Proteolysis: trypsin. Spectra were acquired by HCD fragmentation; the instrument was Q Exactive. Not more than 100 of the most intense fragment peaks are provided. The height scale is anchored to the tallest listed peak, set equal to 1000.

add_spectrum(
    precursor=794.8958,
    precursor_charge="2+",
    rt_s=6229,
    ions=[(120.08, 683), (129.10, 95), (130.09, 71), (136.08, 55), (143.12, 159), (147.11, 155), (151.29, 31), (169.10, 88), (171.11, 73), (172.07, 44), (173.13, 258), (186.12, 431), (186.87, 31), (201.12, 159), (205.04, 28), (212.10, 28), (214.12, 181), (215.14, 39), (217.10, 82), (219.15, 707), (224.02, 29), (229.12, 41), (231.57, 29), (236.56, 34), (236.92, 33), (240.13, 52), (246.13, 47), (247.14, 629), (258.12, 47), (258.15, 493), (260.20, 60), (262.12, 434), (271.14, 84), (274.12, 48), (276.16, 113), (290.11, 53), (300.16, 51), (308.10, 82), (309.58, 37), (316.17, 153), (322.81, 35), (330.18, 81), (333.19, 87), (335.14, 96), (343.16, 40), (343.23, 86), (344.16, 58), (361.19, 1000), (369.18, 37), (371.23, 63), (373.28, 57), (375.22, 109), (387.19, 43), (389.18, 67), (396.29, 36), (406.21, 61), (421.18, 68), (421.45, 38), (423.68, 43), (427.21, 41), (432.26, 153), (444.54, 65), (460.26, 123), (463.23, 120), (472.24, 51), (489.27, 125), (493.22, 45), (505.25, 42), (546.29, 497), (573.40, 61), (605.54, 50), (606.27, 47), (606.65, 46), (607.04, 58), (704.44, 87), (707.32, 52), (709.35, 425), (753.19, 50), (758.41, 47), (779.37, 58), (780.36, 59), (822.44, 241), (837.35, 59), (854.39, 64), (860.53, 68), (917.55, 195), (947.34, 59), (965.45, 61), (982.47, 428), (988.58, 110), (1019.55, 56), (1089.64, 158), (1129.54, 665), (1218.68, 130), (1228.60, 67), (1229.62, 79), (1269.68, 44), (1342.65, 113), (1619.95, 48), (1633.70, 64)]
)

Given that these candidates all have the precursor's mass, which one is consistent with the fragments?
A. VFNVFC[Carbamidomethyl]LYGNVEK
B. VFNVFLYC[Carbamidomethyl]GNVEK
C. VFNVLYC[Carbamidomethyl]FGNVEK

VFNVFC[Carbamidomethyl]LYGNVEK, labeled A.

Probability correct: 0.99
Annotation:
m/z 147.11: y1
m/z 276.16: y2
m/z 375.22: y3
m/z 489.27: y4
m/z 546.29: y5
m/z 709.35: y6
m/z 822.44: y7
m/z 982.47: y8
m/z 1129.54: y9
m/z 1228.60: y10
m/z 1342.65: y11
m/z 247.14: b2
m/z 361.19: b3
m/z 460.26: b4
m/z 129.10: y1-H2O
m/z 130.09: y1-NH3
m/z 258.15: y2-H2O
m/z 472.24: y4-NH3
m/z 965.45: y8-NH3
m/z 344.16: b3-NH3
m/z 219.15: a2
m/z 333.19: a3
m/z 432.26: a4
m/z 172.07: GN internal
m/z 186.12: NV-CO internal
m/z 201.12: VE-CO internal
m/z 214.12: NV internal
m/z 229.12: VE internal
m/z 246.13: C[Carbamidomethyl]L-CO internal
m/z 262.12: FN internal
m/z 271.14: GNV internal
m/z 274.12: C[Carbamidomethyl]L internal
m/z 335.14: YGN internal
m/z 343.16: NVE internal
m/z 120.08: Imm-F
m/z 136.08: Imm-Y
m/z 1229.62: y10 13C